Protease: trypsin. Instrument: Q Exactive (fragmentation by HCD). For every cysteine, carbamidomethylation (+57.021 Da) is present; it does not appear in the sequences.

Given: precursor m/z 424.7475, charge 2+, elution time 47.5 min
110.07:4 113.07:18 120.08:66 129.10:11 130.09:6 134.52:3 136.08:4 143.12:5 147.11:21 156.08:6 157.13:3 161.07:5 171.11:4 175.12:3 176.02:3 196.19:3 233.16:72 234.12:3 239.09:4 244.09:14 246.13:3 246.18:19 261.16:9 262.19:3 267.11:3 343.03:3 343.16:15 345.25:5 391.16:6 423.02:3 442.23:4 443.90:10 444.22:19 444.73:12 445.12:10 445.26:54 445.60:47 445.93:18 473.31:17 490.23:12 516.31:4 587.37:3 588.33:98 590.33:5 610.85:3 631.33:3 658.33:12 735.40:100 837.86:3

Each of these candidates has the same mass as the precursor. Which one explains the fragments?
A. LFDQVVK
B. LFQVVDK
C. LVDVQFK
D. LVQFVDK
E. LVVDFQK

The answer is A. b and y ions matched to peaks: 7 for A, 4 for B, 3 for C, 2 for D and 2 for E.

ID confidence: very high
Ions assigned: 120.08 imm(F), 129.10 y1-H2O+, 130.09 y1-NH3+, 147.11 y1+, 233.16 a2+, 244.09 int DQ, 246.18 y2+, 261.16 b2+, 343.16 int DQV, 345.25 y3+, 391.16 int FDQ, 442.23 int DQVV, 473.31 y4+, 490.23 int FDQV, 588.33 y5+, 735.40 y6+